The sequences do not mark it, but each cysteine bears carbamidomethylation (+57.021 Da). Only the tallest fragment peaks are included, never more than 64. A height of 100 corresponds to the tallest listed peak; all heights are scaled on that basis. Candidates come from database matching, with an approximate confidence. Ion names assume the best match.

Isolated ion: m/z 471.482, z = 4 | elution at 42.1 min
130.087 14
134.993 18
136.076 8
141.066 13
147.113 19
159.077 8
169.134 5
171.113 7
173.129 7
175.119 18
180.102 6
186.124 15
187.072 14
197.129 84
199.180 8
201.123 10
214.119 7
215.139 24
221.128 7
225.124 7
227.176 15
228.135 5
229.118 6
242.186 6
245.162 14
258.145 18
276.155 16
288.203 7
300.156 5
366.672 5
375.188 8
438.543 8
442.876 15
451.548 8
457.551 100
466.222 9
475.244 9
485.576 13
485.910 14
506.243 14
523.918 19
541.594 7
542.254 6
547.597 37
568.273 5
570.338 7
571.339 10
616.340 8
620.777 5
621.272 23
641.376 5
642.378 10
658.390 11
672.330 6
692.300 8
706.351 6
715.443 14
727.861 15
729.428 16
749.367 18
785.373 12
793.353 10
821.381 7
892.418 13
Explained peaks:
ion	m/z
y1	147.113
y2	276.155
y4	506.243
y5	621.272
y6	749.367
y6^2	375.188
y8^2	475.244
y12^2	727.861
y12^3	485.576
y13^2	785.373
y13^3	523.918
y14^3	547.597
y1-17	130.087
y2-18	258.145
y6-17^2	366.672
b2-18	225.124
a2	215.139
internal-IAD	300.156
y12^3 M+1	485.910
Proposed peptide: EIADSFRDTVKDTEEK 99%
Modifications: none
Intensity explained: 33%
Bonds covered: 9 of 15
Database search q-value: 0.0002
From protein: Uncharacterized protein (Esi_0209_0036, D7FQW4)
Precursor neutral mass: 1881.899 Da

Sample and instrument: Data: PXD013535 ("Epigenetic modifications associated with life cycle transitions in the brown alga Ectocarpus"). This sample is of Ectocarpus siliculosus origin. Conditions of this sample: strain: Ec32; material: histones from isolated nuclei; extract: acid-extracted histones, SDS-PAGE gel band, protease digest. Proteins were proteolysed with trypsin. Acquisition: HCD on Q Exactive HF-X.